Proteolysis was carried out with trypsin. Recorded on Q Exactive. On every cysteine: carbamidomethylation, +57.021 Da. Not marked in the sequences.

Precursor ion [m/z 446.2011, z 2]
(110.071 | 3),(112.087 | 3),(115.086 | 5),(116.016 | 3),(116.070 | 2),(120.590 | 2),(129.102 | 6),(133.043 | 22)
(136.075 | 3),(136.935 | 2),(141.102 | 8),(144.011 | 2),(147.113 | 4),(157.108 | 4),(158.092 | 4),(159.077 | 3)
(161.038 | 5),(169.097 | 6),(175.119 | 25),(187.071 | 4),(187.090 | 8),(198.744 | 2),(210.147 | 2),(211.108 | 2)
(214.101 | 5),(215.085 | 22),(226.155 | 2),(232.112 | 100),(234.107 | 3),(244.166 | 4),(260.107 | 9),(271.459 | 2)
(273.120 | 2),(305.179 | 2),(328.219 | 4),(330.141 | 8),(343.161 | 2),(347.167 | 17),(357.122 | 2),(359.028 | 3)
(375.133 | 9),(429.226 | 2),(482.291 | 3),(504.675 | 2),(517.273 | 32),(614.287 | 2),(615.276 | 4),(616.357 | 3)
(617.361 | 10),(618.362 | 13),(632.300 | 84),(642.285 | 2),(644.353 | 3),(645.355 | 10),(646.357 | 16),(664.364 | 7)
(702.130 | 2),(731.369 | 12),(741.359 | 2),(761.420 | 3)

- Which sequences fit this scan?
  CVDAVGDR
Probability correct: 0.99

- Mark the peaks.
  175.119,y1
347.167,y3
517.273,y5
632.300,y6
731.369,y7
260.107,b2
375.133,b3
157.108,y1-H2O
158.092,y1-NH3
273.120,y2-NH3
330.141,y3-NH3
614.287,y6-H2O
615.276,y6-NH3
357.122,b3-H2O
133.043,a1
232.112,a2
159.077,internal DA-CO
187.071,internal DA
343.161,internal DAVG
112.087,R-NH3 immonium